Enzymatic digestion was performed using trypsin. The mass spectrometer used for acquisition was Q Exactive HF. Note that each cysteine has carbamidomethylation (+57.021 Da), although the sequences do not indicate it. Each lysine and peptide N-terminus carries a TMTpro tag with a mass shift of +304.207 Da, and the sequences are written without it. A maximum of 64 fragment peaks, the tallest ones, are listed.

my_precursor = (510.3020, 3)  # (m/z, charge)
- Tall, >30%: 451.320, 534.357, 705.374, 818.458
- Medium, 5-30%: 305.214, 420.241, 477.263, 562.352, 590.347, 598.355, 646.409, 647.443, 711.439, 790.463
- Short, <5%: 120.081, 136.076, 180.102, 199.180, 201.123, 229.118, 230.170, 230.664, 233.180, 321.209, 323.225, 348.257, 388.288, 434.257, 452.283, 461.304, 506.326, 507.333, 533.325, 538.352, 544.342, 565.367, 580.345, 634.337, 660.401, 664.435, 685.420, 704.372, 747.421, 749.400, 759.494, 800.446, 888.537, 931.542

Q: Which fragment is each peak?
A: y1 451.320; y2 598.355; y3 711.439; b1 420.241; b2 477.263; b3 590.347; b4 705.374; b5 818.458; b6 931.542; y2-CH4SO 534.357; y2-H2O 580.345; y3-CH4SO 647.443; b5-H2O 800.446; a3 562.352; a5 790.463; internal ID-CO 201.123; internal ID 229.118; whole tag 305.214

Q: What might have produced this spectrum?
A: N(deam)GIDLLM(ox)K
Match probability: 99%